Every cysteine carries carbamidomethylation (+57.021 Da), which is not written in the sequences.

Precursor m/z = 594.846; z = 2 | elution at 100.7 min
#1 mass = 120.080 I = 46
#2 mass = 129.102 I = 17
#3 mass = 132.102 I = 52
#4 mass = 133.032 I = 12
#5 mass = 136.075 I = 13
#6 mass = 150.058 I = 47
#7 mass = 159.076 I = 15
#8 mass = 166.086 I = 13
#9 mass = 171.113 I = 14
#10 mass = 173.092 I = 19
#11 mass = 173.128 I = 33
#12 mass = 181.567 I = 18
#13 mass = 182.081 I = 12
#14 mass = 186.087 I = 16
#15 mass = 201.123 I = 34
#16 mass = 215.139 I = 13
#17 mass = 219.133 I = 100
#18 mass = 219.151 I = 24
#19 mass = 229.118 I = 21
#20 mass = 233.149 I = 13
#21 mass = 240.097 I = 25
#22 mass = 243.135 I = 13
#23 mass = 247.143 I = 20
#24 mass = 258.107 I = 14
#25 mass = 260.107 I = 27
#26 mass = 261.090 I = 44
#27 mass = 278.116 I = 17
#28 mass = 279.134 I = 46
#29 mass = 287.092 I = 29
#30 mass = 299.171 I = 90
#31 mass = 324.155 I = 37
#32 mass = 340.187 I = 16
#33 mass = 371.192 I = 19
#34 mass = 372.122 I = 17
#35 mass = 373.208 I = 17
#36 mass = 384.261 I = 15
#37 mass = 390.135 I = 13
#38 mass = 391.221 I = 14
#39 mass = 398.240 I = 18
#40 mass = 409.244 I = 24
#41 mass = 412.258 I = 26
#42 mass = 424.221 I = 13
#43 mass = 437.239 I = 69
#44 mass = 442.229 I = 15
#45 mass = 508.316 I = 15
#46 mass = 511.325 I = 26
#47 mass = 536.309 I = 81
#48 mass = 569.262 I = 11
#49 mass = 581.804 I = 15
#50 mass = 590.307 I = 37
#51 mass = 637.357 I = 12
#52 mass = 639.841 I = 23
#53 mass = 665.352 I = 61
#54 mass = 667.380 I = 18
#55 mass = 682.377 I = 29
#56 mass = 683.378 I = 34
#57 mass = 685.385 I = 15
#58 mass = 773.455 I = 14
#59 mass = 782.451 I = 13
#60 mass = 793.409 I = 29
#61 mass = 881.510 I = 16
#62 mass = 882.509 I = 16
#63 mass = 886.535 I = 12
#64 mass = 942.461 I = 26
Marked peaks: 219.133 (y2), 299.171 (b3), 132.102 (y1), 201.123 (y2-H2O), 412.258 (b4), 511.325 (b5), 667.380 (b7-H2O), 398.240 (internal GQIV), 373.208 (y4-H2O), 882.509 (b9-NH3), 881.510 (b9-H2O), 685.385 (b7), 384.261 (a4), 391.221 (y4), 171.113 (b2)
Leading candidate: IGQIVSSITASL [99%]
Matched intensity: 28%; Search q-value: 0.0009

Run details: The biological source of the sample is Homo sapiens. Proteins were subjected to digestion with chymotrypsin. Fragmentation: HCD; instrument: Orbitrap Eclipse.